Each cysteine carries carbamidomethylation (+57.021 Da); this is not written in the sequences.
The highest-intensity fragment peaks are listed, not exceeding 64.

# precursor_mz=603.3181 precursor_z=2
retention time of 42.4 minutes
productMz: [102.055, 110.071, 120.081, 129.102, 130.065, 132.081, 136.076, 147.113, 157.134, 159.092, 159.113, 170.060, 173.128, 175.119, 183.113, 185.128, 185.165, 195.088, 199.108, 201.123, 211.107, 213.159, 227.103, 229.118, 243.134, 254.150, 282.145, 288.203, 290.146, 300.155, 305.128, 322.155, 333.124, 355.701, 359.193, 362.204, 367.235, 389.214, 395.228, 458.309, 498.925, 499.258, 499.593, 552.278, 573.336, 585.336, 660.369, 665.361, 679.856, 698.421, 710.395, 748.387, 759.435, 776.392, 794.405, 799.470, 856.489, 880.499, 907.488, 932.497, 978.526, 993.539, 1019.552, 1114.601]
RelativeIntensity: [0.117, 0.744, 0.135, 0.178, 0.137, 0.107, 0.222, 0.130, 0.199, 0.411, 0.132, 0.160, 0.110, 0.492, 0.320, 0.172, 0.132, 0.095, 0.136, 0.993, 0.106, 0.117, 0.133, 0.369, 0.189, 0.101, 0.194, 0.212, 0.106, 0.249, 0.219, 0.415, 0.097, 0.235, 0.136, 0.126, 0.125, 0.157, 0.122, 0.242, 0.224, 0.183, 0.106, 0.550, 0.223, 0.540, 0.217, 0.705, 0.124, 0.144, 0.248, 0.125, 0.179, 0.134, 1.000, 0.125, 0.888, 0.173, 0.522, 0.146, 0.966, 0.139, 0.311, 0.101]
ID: WYGTLPAELR [near certain, 99%]
Modifications: none | Molecular formula: C57H84N14O15 | Theoretical neutral mass: 1204.6241 Da | Mass error: -2.0 ppm | Explained intensity: 23% | Cleavages seen: 7 of 9 | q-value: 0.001
Fragment matches: immonium E (102.055), immonium Y (136.076), immonium W (159.092), y1 (175.119), y2 (288.203), a2 (322.155), y5 (585.336), y6 (698.421), y7 (799.470), y8 (856.489), y9 (1019.552)
Likely co-fragmented peptide: VTIHGWAYGIHDGLLR (3+), giving b2 (201.123), y4 (458.309), y5 (573.336), y6 (710.395), y8 (880.499), y10 (1114.601)

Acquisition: Proteolytic enzyme: trypsin. Which instrument and fragmentation? Orbitrap Exploris 480 and HCD.